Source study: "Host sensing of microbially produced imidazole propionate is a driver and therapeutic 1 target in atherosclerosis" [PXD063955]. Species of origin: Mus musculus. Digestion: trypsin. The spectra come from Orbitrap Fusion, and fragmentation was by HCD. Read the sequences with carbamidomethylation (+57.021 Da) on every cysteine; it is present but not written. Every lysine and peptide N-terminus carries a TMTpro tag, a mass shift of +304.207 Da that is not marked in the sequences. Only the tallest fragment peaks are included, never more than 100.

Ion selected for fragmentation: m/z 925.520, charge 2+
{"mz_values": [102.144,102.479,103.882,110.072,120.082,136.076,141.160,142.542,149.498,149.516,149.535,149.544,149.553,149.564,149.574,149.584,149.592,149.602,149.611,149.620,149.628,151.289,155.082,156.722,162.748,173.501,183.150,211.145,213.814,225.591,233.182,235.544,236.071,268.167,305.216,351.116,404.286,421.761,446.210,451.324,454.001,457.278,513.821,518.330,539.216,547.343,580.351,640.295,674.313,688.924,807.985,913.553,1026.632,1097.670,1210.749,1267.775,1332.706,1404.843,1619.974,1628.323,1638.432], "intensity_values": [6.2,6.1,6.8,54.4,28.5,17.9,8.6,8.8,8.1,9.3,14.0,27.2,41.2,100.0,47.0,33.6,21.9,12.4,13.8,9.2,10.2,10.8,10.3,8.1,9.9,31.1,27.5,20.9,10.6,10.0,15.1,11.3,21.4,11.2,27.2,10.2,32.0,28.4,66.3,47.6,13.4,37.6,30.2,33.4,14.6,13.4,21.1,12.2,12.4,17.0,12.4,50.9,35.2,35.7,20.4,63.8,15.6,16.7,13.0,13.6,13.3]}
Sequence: VNPLGGAIALGHPLGC (99%)
PTMs: only the fixed ones
Elemental formula: C76[13C]7H137N21[15N]2O22S
Calculated mass: 1849.0205 Da
Share of listed intensity explained: 37%
Backbone bonds with an ion: 9 of 15
Observed mass: 1849.025 Da
Order not shown by the fragments: P3-A7, P13-L14, G15-C16
Assignments: y2+ at 236.071, y4+ at 446.210, y6+ at 640.295, y14+ at 1332.706, b1+ at 404.286, b2+ at 518.330, b7+ at 913.553, b8+ at 1026.632, b9+ at 1097.670, b10+ at 1210.749, b11+ at 1267.775, b12+ at 1404.843, b14++ at 807.985, int PLG at 268.167, H immonium at 110.072, cleaved tag at 305.216